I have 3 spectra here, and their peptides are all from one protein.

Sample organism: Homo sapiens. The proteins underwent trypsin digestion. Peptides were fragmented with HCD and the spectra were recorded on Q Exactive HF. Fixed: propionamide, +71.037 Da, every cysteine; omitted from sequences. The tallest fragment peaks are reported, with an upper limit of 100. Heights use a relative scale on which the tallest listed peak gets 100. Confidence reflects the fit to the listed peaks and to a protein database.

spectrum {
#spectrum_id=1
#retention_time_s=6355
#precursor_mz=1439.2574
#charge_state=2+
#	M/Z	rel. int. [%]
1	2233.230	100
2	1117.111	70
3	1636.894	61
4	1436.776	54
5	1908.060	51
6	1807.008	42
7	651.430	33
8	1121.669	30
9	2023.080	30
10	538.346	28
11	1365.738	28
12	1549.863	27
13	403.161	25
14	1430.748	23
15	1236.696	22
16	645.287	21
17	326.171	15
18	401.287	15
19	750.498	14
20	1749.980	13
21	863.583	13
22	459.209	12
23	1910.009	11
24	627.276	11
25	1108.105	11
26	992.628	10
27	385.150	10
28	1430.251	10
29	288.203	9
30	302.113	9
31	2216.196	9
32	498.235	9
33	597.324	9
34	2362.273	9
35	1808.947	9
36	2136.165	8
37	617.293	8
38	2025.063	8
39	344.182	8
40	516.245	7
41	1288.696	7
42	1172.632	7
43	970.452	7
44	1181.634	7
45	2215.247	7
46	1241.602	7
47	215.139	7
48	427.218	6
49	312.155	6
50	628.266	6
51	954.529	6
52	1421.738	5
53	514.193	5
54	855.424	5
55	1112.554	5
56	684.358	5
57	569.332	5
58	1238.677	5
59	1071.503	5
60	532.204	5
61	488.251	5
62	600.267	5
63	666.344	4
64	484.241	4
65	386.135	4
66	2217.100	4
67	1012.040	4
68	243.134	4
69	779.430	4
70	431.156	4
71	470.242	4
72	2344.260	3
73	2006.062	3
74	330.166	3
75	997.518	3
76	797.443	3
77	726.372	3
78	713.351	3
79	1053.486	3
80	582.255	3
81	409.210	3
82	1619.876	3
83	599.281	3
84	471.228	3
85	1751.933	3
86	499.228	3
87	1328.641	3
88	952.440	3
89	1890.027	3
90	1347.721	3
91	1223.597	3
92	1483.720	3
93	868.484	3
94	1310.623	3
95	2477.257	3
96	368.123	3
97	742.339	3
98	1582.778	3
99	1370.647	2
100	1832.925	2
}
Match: WDTLEPLDTGLSLAEDEELVLHLLR
P(correct): 99%
Fragment annotation: 215.139 [TL internal], 243.134 [LE internal], 288.203 [y2+], 302.113 [b2+], 312.155 [DTL-H2O internal], 326.171 [PLD internal], 330.166 [DTL internal], 344.182 [TLE internal], 385.150 [b3-H2O+], 401.287 [y3+], 403.161 [b3+], 427.218 [PLDT internal], 459.209 [DTLE internal], 484.241 [PLDTG internal], 488.251 [a4+], 498.235 [b4-H2O+], 516.245 [b4+], 538.346 [y4+], 597.324 [PLDTGL internal], 617.293 [a5+], 627.276 [b5-H2O+], 645.287 [b5+], 651.430 [y5+], 742.339 [b6+], 750.498 [y6+], 855.424 [b7+], 863.583 [y7+], 952.440 [b8-H2O+], 954.529 [y17++], 970.452 [b8+], 992.628 [y8+], 1012.040 [y18++], 1053.486 [b9-H2O+], 1071.503 [b9+], 1108.105 [y20-H2O++], 1117.111 [y20++], 1121.669 [y9+], 1172.632 [y21-H2O++], 1181.634 [y21++], 1223.597 [b11-H2O+], 1236.696 [y10+], 1241.602 [b11+], 1288.696 [y23++], 1310.623 [b12-H2O+], 1328.641 [b12+], 1347.721 [y11-H2O+], 1365.738 [y11+], 1430.251 [precursor-H2O++], 1430.748 [precursor-NH3++], 1436.776 [y12+], 1549.863 [y13+], 1619.876 [y14-NH3+], 1636.894 [y14+], 1749.980 [y15+], 1807.008 [y16+], 1890.027 [y17-H2O+], 1908.060 [y17+], 2006.062 [y18-NH3+], 2023.080 [y18+], 2136.165 [y19+], 2216.196 [y20-NH3+], 2233.230 [y20+], 2344.260 [y21-H2O+], 2362.273 [y21+]

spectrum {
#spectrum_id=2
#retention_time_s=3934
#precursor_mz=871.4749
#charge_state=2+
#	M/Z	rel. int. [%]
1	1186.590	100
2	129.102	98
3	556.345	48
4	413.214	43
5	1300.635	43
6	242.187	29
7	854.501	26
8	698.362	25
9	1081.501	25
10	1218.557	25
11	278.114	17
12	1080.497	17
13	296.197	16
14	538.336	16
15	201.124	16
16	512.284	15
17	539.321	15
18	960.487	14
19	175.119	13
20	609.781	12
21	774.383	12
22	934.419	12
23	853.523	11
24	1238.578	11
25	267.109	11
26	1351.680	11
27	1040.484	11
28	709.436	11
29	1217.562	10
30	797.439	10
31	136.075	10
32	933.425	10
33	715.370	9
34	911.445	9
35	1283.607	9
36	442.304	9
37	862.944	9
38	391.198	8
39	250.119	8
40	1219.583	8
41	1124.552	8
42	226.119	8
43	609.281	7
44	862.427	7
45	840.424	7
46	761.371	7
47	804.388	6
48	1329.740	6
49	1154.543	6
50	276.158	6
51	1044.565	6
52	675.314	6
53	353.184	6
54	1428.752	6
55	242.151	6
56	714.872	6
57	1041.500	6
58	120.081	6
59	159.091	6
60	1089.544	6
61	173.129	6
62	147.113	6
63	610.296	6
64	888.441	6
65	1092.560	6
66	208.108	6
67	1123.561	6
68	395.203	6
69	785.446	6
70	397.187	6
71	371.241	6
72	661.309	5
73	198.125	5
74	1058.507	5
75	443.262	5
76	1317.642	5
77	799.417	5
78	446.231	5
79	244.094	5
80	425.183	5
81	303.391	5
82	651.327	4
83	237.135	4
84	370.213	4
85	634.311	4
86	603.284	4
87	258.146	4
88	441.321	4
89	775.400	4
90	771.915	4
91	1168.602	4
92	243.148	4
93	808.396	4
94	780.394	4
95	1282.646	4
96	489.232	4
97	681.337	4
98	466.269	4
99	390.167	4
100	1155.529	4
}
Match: LSLKNPEYVWVHEK
P(correct): 99%
Fragment annotation: 129.102 [y1-H2O+], 136.075 [imm(Y)], 147.113 [y1+], 159.091 [imm(W)], 173.129 [a2+], 201.124 [b2+], 237.135 [VH internal], 242.187 [LK internal], 243.148 [KN internal], 258.146 [y2-H2O+], 267.109 [HE internal], 276.158 [y2+], 296.197 [b3-H2O+], 390.167 [PEY internal], 395.203 [y3-H2O+], 413.214 [y3+], 442.304 [b4+], 443.262 [SLKN internal], 489.232 [PEYV internal], 512.284 [y4+], 538.336 [b5-H2O+], 539.321 [b5-NH3+], 556.345 [b5+], 675.314 [PEYVW internal], 681.337 [y5-NH3+], 698.362 [y5+], 714.872 [y11++], 715.370 [y11++ 13C], 774.383 [PEYVWV internal], 780.394 [y6-NH3+], 797.439 [y6+], 862.944 [precursor-NH3++], 960.487 [y7+], 1044.565 [b9+], 1089.544 [y8+], 1186.590 [y9+], 1283.607 [y10-NH3+], 1300.635 [y10+], 1329.740 [b11+], 1428.752 [y11+]

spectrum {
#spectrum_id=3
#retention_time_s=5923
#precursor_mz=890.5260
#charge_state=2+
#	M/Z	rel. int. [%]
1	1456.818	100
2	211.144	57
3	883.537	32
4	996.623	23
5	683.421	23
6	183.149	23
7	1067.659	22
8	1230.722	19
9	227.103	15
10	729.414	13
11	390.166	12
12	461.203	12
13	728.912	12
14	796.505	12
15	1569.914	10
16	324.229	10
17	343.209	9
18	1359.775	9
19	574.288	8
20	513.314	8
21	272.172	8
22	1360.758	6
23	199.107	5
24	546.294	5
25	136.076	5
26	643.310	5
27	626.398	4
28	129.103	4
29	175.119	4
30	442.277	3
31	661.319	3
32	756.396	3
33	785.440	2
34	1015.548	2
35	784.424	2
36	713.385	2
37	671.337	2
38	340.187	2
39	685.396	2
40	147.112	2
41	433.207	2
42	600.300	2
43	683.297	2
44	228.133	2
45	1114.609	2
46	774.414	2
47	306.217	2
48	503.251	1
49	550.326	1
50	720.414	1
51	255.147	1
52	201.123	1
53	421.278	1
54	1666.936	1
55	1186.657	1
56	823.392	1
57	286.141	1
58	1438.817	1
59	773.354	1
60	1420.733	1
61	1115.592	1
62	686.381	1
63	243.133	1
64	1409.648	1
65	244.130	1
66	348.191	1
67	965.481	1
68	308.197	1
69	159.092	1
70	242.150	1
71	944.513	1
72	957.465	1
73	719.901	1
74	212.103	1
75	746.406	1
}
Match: LPIPEYALSLGLAVAPR
P(correct): 99%
Fragment annotation: 136.076 [imm(Y)], 175.119 [y1+], 183.149 [a2+], 199.107 [PE-CO internal], 201.123 [LS internal], 211.144 [b2+], 227.103 [PE internal], 242.150 [GLA internal], 255.147 [y2-NH3+], 272.172 [y2+], 306.217 [b3-H2O+], 308.197 [PIP internal], 324.229 [b3+], 340.187 [IPE internal], 343.209 [y3+], 348.191 [YAL internal], 390.166 [PEY internal], 421.278 [b4+], 442.277 [y4+], 461.203 [PEYA internal], 503.251 [IPEY internal], 513.314 [y5+], 550.326 [b5+], 574.288 [PEYAL internal], 600.300 [PIPEY internal], 626.398 [y6+], 661.319 [PEYALS internal], 671.337 [PIPEYA internal], 683.421 [y7+], 685.396 [a6+], 713.385 [b6+], 719.901 [y14-H2O++], 728.912 [y14++], 729.414 [y14++ 13C], 784.424 [b7+], 796.505 [y8+], 883.537 [y9+], 996.623 [y10+], 1067.659 [y11+], 1230.722 [y12+], 1359.775 [y13+], 1438.817 [y14-H2O+], 1456.818 [y14+], 1569.914 [y15+]

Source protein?
Probable ATP-dependent RNA helicase DDX10 (DDX10, Q13206).

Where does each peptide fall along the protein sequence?
LSLKNPEYVWVHEK (266-279), LPIPEYALSLGLAVAPR (493-509), WDTLEPLDTGLSLAEDEELVLHLLR (848-872).

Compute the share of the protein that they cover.
Covered residues: 56/875 (6%).